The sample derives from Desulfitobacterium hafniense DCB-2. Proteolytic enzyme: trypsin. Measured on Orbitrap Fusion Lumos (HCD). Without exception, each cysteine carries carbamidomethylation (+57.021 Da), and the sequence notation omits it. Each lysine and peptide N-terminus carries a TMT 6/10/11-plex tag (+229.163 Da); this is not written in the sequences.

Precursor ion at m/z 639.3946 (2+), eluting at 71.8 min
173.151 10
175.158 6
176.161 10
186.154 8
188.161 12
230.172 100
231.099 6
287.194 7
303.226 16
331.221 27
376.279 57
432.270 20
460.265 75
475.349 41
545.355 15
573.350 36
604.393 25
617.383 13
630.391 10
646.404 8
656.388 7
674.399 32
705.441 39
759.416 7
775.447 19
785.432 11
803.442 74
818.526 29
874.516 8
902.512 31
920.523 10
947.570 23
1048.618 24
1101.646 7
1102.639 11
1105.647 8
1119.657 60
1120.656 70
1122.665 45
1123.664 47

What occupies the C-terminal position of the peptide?
K (lysine).

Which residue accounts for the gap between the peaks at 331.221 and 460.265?
gap=129.044; residue=glutamate (E); residue mass=129.043

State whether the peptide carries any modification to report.
Nope.

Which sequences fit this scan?
TELTEVK (confident)

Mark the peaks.
230.172 cleaved tag, 231.099 internal-TE, 303.226 a1, 331.221 b1, 376.279 y1, 432.270 a2, 460.265 b2, 475.349 y2, 545.355 a3, 573.350 b3, 604.393 y3, 630.391 precursor-H2O^2+, 646.404 a4, 656.388 b4-H2O, 674.399 b4, 705.441 y4, 775.447 a5, 785.432 b5-H2O, 803.442 b5, 818.526 y5, 874.516 a6, 902.512 b6, 947.570 y6

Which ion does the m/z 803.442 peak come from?
Ion b5 is the peak at m/z 803.442: the first 5 residues (TELTE), charge 1+.